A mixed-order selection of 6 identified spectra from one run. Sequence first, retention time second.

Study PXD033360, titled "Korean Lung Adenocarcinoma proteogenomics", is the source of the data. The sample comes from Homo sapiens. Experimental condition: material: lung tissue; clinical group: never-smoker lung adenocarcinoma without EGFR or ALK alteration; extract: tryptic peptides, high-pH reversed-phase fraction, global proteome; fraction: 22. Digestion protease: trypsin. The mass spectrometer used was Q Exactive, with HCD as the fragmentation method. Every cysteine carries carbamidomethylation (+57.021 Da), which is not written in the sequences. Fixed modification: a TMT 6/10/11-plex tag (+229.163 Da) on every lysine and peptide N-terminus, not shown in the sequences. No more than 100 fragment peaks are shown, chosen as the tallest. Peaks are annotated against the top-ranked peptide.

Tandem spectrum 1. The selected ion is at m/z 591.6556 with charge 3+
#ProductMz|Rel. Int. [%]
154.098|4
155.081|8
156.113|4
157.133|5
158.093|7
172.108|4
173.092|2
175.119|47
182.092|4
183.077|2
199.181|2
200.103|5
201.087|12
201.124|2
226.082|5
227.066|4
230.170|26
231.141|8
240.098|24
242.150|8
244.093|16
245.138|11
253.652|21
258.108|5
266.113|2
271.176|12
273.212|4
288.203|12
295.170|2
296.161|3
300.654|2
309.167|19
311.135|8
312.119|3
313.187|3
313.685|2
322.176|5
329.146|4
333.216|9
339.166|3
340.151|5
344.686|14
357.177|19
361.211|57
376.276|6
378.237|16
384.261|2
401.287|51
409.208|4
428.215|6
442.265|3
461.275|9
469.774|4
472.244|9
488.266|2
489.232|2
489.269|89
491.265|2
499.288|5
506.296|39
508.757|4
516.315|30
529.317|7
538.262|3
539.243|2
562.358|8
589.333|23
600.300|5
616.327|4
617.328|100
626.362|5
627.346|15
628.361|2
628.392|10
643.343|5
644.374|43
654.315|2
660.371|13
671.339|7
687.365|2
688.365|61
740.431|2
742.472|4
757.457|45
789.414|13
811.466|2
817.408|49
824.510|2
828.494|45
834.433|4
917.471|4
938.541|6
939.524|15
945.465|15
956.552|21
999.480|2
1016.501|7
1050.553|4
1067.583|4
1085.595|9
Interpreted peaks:
175.119: y1 +R
288.203: y2 +L
401.287: y3 +I
516.315: y4 +D
644.374: y5 +Q
757.457: y6 +L
828.494: y7 +A
956.552: y8 +Q
1085.595: y9 +E
361.211: b1 +M
489.269: b2 +Q
617.328: b3 +Q
688.365: b4 +A
817.408: b5 +E
945.465: b6 +Q
1016.501: b7 +A
158.093: y1-NH3
271.176: y2-NH3
384.261: y3-NH3
499.288: y4-NH3
626.362: y5-H2O
627.346: y5-NH3
313.685: y5-H2O++
740.431: y6-NH3
811.466: y7-NH3
938.541: y8-H2O
939.524: y8-NH3
469.774: y8-H2O++
1067.583: y9-H2O
472.244: b2-NH3
600.300: b3-NH3
671.339: b4-NH3
999.480: b7-NH3
333.216: a1
461.275: a2
589.333: a3
660.371: a4
789.414: a5
917.471: a6
172.108: internal QA-CO
173.092: internal AE-CO
183.077: internal AE-H2O
200.103: internal QA
201.087: internal AE
240.098: internal EQ-H2O
242.150: internal LQ
244.093: internal QD
258.108: internal EQ
311.135: internal QAE-H2O
313.187: internal QAL
329.146: internal QAE
357.177: internal LQD
428.215: internal ALQD
230.170: whole tag
Likeliest peptide: MQQAEQALQDILR
Conf.: near certain, 99%
Elution time: 172.4 minutes

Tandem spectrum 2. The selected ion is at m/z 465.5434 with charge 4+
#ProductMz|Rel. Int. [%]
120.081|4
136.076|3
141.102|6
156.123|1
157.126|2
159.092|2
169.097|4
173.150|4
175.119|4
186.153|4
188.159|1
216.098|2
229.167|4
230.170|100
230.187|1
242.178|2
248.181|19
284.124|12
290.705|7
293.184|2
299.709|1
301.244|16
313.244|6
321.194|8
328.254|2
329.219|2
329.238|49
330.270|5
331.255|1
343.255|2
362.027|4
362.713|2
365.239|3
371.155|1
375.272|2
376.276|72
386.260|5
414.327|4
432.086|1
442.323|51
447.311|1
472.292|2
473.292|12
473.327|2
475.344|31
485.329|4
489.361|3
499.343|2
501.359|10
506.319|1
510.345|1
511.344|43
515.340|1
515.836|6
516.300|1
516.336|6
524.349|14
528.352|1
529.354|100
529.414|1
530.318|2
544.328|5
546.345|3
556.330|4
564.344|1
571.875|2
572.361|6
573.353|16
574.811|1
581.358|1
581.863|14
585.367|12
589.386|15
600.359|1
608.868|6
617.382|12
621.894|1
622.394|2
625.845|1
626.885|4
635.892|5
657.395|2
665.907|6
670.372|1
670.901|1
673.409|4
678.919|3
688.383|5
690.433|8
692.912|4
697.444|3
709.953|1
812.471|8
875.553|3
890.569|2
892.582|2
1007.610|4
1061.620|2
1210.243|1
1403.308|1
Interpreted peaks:
376.276: y1 +K
475.344: y2 +V
589.386: y3 +N
690.433: y4 +T
524.349: y5++ +K
581.863: y6++ +D
617.382: y7++ +A
665.907: y8++ +P
329.238: b1 +V
442.323: b2 +L
529.354: b3 +S
697.444: b5 +PA
812.471: b6 +D
585.367: b7++ +K
635.892: b8++ +T
692.912: b9++ +N
572.361: y3-NH3
673.409: y4-NH3
515.340: y5-H2O++
515.836: y5-NH3++
573.353: y6-NH3++
608.868: y7-NH3++
657.395: y8-NH3++
511.344: b3-H2O
626.885: b8-H2O++
301.244: a1
414.327: a2
501.359: a3
141.102: internal PA-CO
169.097: internal PA
216.098: internal TN
284.124: internal PAD
371.155: internal SPAD
473.292: internal DK
544.328: internal ADK
688.383: internal DKTN
230.170: whole tag
516.336: y5-NH3++ isotope
Likeliest peptide: VLSPADKTNVK
Conf.: near certain, 99%
Elution time: 117.1 minutes

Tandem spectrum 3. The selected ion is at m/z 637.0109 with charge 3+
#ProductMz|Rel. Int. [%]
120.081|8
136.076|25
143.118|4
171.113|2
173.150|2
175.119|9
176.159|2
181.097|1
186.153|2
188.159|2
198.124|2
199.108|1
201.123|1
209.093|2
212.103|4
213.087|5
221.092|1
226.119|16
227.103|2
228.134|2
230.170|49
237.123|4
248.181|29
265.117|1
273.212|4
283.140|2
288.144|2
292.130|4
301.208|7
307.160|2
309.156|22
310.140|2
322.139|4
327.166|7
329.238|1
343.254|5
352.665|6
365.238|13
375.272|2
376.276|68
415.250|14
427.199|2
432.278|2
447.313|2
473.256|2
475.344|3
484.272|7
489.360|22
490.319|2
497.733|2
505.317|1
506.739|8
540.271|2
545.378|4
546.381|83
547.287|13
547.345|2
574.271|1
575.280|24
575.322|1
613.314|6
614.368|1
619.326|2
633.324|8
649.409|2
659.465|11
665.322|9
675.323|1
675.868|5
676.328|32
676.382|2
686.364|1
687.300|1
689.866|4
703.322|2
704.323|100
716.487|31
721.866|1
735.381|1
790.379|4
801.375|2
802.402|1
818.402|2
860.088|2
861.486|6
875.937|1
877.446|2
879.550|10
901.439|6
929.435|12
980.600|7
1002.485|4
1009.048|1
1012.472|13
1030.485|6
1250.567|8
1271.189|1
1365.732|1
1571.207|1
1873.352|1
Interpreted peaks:
376.276: y1 +K
489.360: y2 +L
546.381: y3 +G
659.465: y4 +I
716.487: y5 +G
879.550: y6 +Y
980.600: y7 +T
301.208: b1 +A
415.250: b2 +N
575.280: b3 +C
704.323: b4 +E
801.375: b5 +P
929.435: b6 +Q
1030.485: b7 +T
1250.567: b9 +YG
687.300: b4-NH3
1012.472: b7-H2O
273.212: a1
547.287: a3
676.328: a4
901.439: a6
1002.485: a7
143.118: internal GI-CO
171.113: internal GI
198.124: internal PQ-CO
199.108: internal EP-CO
209.093: internal EP-H2O
221.092: internal YG
226.119: internal PQ
227.103: internal EP
228.134: internal GIG
237.123: internal TY-CO
265.117: internal TY
309.156: internal PQT-H2O
322.139: internal TYG
327.166: internal PQT
136.076: immonium Y
230.170: whole tag
Likeliest peptide: ANCEPQTYGIGLK
Conf.: near certain, 99%
Elution time: 138.4 minutes

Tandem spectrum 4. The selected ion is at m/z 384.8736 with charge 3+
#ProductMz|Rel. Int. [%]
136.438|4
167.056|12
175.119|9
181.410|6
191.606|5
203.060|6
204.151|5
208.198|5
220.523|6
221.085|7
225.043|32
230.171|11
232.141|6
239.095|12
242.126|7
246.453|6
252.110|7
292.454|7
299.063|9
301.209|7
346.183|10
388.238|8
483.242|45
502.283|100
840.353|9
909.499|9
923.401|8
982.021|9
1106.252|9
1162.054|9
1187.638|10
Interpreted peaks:
175.119: y1 +R
232.141: y2 +G
346.183: y3 +N
483.242: y4 +H
242.126: y4++
301.209: b1 +A
388.238: b2 +S
502.283: b3 +N
252.110: internal HN
230.171: whole tag
Likeliest peptide: ASNPAHNGR
Conf.: near certain, 99%
Elution time: 50.5 minutes

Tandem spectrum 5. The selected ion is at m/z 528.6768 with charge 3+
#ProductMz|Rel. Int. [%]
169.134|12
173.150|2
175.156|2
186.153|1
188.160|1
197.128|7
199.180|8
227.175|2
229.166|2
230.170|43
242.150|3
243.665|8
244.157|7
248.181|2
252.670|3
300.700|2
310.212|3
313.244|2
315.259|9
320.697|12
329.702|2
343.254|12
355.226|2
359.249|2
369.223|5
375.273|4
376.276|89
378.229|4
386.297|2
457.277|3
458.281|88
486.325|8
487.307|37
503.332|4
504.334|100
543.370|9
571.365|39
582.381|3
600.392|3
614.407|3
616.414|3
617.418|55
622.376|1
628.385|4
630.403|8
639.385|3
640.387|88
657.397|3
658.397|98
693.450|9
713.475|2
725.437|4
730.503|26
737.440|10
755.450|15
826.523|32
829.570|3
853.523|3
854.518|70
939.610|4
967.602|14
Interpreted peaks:
376.276: y1 +K
504.334: y2 +Q
252.670: y2++
617.418: y3 +L
730.503: y4 +L
829.570: y5 +V
343.254: b1 +I
458.281: b2 +D
571.365: b3 +I
658.397: b4 +S
755.450: b5 +P
854.518: b6 +V
967.602: b7 +L
359.249: y1-NH3
486.325: y2-H2O
487.307: y2-NH3
244.157: y2-NH3++
600.392: y3-NH3
300.700: y3-NH3++
713.475: y4-NH3
640.387: b4-H2O
737.440: b5-H2O
315.259: a1
543.370: a3
630.403: a4
826.523: a6
939.610: a7
169.134: internal PV-CO
197.128: internal PV
199.180: internal LL-CO
227.175: internal LL
242.150: internal LQ
310.212: internal PVL
230.170: whole tag
Likeliest peptide: IDISPVLLQK
Conf.: near certain, 99%
Elution time: 165.7 minutes

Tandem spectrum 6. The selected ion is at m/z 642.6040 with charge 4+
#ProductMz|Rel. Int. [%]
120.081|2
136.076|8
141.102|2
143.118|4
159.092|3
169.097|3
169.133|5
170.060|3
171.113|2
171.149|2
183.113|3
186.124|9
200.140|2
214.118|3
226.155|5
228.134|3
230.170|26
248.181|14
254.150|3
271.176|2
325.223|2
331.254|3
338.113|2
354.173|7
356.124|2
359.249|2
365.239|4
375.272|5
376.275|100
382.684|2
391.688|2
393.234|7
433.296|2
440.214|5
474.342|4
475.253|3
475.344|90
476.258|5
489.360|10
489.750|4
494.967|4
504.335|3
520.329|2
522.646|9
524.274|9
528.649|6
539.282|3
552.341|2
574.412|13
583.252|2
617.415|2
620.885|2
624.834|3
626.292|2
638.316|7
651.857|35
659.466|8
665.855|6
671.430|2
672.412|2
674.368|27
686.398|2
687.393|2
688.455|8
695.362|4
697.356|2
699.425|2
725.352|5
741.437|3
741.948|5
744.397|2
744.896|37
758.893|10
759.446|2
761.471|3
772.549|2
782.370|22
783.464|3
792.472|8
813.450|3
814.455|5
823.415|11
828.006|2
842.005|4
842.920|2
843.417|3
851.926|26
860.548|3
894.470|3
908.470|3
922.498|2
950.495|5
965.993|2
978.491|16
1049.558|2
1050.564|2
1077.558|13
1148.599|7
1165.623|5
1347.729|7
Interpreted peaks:
376.275: y1 +K
475.344: y2 +V
574.412: y3 +V
688.455: y4 +N
393.234: b1 +Y
524.274: b2 +M
638.316: b3 +N
725.352: b4 +S
782.370: b5 +G
978.491: b7 +PV
1077.558: b8 +V
1148.599: b9 +A
359.249: y1-NH3
671.430: y4-NH3
365.239: a1
697.356: a4
950.495: a7
1049.558: a8
143.118: internal VA-CO
171.113: internal VA
186.124: internal NV-CO
200.140: internal LN-CO
214.118: internal NV
228.134: internal LN
254.150: internal GPV
136.076: immonium Y
159.092: immonium W
230.170: whole tag
1050.564: a8 isotope
Likeliest peptide: YMNSGPVVAM(+15.99)VWEGLNVVK
Conf.: very likely, 90%
Elution time: 163.2 minutes